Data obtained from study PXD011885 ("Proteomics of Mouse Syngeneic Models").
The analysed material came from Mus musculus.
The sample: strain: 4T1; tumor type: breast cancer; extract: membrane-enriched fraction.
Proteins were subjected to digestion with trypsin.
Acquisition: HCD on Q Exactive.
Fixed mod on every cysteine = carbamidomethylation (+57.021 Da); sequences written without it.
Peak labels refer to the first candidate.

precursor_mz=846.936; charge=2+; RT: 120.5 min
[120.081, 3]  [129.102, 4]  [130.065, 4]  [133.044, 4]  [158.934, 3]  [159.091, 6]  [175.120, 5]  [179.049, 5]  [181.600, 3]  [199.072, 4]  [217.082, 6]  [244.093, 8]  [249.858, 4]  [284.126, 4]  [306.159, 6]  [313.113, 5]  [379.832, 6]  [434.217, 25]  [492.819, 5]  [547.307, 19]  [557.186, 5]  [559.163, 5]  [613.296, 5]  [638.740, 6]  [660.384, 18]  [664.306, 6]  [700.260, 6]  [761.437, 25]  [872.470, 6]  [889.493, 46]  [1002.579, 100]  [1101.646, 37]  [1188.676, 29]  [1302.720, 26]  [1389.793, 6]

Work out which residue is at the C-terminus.
Arginine, written R.

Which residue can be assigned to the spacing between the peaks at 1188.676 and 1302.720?
The separation is 114.044, consistent with asparagine (N) at residue mass 114.043.

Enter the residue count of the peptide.
Peptide length = 15 residues.

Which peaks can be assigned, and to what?
1002.579 is y8+ | 889.493 is y7+ | 1101.646 is y9+ | 1188.676 is y10+ | 1302.720 is y11+ | 761.437 is y6+ | 434.217 is y3+ | 547.307 is y4+ | 660.384 is y5+ | 244.093 is b3-H2O+ | 872.470 is y7-NH3+ | 306.159 is y2+ | 217.082 is internal SE | 175.120 is y1+ | 199.072 is internal SE-H2O

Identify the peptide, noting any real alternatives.
* SSSENSVLQTLLQMR - very strong

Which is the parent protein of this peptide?
Small ribosomal subunit protein mS35 (Mrps35, Q8BJZ4), residues 253 to 267.

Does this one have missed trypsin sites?
No missed cleavages.

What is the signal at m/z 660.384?
The peak at m/z 660.384 is assigned to y5+, which represents the last 5 residues (LLQMR), charge 1+.

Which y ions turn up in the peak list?
y1, y2, y3, y4, y5, y6, y7, y8, y9, y10 and y11.